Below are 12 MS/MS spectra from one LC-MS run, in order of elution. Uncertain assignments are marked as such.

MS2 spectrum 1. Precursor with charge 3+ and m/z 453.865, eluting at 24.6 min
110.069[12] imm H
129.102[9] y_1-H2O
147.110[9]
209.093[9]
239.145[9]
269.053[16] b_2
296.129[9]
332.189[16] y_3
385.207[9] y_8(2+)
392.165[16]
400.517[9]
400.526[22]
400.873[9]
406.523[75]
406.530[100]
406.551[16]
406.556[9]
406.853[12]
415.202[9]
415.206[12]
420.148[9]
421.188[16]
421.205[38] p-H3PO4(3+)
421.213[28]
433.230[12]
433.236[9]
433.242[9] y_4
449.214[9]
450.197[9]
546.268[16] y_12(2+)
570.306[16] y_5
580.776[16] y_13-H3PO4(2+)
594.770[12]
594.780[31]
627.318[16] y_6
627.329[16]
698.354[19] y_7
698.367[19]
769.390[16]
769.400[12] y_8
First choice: TS(ph)GGAHAAGHTGQK
Certainty: 0.85
Competing matches: T(ph)SGGAHAAGHTGQK [0.15]
The fragments leave the site open.

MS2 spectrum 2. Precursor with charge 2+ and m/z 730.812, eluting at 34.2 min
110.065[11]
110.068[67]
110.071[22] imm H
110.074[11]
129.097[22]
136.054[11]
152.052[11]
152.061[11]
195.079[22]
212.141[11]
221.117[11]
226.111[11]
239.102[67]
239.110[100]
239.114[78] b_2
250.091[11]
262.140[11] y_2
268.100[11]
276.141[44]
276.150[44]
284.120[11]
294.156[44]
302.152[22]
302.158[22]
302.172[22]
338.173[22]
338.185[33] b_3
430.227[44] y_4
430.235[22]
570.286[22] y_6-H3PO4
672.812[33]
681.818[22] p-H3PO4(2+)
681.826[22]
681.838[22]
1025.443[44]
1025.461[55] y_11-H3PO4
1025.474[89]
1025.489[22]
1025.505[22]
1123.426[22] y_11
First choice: HTVPGEGDAS(ph)PADK
Certainty: 0.90

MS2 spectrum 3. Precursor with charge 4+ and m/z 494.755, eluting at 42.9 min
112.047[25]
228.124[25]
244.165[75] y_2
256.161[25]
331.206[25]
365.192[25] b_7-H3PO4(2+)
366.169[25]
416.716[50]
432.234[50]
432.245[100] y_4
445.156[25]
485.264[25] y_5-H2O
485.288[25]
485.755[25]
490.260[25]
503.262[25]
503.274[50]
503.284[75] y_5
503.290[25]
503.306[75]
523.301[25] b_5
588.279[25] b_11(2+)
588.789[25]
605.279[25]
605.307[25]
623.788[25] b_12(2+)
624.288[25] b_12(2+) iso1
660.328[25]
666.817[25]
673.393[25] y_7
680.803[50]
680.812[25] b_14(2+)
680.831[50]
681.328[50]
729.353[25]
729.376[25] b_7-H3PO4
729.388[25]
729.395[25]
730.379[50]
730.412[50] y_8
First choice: RPTPAHS(ph)PPPGAGGLATSPK
Certainty: 0.80
Competing matches: RPT(ph)PAHSPPPGAGGLATSPK [0.05]
The fragments leave the site open.

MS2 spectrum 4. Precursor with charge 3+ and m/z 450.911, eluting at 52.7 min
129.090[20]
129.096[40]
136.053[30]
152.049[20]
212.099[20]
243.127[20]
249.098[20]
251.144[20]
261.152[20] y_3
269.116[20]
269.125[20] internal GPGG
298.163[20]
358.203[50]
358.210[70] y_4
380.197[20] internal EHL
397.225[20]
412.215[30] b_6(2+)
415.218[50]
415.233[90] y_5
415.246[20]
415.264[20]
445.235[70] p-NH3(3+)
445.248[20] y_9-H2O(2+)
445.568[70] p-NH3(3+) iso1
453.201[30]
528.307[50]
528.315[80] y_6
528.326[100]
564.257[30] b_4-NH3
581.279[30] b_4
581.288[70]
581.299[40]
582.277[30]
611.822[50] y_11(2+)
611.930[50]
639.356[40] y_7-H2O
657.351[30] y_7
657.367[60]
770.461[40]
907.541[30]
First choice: KWEHLELGPGGK
Certainty: 0.99

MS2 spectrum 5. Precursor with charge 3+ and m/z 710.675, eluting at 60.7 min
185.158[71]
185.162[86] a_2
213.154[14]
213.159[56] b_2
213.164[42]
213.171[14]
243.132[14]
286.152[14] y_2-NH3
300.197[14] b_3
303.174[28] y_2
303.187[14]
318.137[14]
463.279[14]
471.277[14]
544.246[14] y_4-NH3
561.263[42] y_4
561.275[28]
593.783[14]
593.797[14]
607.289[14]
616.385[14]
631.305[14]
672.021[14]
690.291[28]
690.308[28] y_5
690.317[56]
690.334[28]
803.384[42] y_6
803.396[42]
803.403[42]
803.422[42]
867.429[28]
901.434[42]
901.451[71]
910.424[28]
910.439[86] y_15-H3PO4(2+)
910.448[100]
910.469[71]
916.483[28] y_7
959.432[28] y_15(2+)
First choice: VLSS(ph)QNGREYLLEEEQR
Certainty: 0.55
Competing matches: VLS(ph)SQNGREYLLEEEQR [0.30]; another sequence or form [0.15]
The fragments leave the site open.

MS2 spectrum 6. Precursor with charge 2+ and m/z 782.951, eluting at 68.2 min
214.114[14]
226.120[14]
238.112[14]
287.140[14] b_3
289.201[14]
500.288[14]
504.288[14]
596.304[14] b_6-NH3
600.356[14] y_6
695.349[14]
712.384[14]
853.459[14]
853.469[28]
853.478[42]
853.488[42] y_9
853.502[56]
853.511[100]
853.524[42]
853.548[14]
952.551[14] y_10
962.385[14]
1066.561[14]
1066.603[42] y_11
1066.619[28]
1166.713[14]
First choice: TGQIVNVPVGPGTLGR
Certainty: 0.90

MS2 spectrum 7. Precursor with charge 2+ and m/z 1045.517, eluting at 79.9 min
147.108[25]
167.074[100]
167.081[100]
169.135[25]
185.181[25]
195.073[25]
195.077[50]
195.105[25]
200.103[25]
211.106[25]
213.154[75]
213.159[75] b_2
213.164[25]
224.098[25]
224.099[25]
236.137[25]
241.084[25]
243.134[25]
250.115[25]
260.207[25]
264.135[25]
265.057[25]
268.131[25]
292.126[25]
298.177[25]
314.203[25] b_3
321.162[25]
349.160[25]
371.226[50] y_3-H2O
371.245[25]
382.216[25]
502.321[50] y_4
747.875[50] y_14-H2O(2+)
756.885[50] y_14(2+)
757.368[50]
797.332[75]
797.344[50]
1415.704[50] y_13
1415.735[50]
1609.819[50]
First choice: VLTPS(ph)PPGSIDDDDVLELK
Certainty: 0.70
Competing matches: VLTPSPPGS(ph)IDDDDVLELK [0.10]; VLT(ph)PSPPGSIDDDDVLELK [0.10]
The fragments leave the site open.

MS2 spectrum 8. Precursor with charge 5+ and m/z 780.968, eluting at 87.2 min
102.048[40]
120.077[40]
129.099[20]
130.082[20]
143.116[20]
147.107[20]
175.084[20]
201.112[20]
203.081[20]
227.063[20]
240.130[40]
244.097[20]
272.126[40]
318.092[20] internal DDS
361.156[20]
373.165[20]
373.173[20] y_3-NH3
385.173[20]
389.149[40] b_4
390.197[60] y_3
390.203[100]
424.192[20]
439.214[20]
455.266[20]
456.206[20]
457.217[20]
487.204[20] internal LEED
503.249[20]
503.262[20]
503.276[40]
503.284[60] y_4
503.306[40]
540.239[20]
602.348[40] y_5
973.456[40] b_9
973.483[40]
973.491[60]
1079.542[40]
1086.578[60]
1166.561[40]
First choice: MAGEIKDEVIDADDSLEEDFKAEAISSENM(ox)VLNEK
Certainty: 0.60
Competing matches: another sequence or form [0.40]

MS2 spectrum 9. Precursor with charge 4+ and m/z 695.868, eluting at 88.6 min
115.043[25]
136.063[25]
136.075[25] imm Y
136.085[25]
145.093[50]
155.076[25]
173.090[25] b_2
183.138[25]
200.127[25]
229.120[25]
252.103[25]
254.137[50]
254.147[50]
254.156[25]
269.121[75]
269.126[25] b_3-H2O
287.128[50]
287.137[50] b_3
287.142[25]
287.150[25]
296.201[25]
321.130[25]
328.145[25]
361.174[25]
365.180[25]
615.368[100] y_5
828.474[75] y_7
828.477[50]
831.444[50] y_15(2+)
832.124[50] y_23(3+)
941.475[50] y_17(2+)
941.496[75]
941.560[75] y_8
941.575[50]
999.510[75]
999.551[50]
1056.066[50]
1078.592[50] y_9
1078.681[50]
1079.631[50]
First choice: ATNLASILDGYFANGGHHINVNVLNR
Certainty: 0.90

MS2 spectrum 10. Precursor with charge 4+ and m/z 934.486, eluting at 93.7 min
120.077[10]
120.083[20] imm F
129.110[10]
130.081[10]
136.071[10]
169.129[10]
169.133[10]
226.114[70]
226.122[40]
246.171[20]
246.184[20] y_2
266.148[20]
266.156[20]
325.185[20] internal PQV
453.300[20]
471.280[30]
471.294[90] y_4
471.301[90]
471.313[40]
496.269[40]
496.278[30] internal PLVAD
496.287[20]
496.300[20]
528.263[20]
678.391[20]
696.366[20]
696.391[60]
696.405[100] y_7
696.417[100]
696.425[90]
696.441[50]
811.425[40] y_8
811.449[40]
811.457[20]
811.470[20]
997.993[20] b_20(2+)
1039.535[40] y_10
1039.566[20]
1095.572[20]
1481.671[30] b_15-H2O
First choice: LGGVGGM(ox)SRS(ph)PVFASPLVADPVSFSALDLDPGAPQVK
Certainty: 0.40
Competing matches: LGGVGGM(ox)SRSPVFAS(ph)PLVADPVSFSALDLDPGAPQVK [0.10]; LGGVGGM(ox)S(ph)RSPVFASPLVADPVSFSALDLDPGAPQVK [0.05]; another sequence or form [0.45]
The fragments leave the site open.

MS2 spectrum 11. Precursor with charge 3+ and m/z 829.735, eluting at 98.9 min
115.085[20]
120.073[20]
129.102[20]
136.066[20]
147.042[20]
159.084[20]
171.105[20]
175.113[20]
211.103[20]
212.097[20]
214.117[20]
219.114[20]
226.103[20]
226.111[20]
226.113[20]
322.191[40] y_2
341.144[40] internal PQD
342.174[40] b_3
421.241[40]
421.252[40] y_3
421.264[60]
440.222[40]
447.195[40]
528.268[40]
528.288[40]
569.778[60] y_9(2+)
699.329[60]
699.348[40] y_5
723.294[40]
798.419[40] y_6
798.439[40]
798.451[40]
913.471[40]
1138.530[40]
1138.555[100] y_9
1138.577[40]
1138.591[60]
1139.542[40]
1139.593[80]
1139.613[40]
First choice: NLNWPYGEFEVPQDVYDVFR
Certainty: 0.90

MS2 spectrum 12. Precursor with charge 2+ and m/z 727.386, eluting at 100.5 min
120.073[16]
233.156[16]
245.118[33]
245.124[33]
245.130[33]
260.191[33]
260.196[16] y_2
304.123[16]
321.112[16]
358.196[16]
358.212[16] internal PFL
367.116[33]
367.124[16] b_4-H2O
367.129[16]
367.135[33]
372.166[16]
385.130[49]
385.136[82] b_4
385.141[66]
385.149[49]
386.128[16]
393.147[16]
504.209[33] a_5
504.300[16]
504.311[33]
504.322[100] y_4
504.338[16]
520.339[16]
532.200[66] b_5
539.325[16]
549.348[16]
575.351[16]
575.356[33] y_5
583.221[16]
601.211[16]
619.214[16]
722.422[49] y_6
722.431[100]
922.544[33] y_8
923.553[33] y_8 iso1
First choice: (pyro)-QASDFSIFAPFLK
Certainty: 0.99

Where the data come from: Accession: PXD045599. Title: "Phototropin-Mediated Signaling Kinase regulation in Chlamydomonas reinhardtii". The sample under study is from Chlamydomonas reinhardtii. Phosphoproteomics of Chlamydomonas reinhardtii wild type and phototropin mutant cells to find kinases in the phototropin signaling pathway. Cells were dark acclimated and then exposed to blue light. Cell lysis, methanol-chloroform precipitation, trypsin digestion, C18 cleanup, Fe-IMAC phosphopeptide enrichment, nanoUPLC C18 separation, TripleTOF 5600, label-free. Enzyme: trypsin. Tandem mass spectra were obtained on TripleTOF 5600.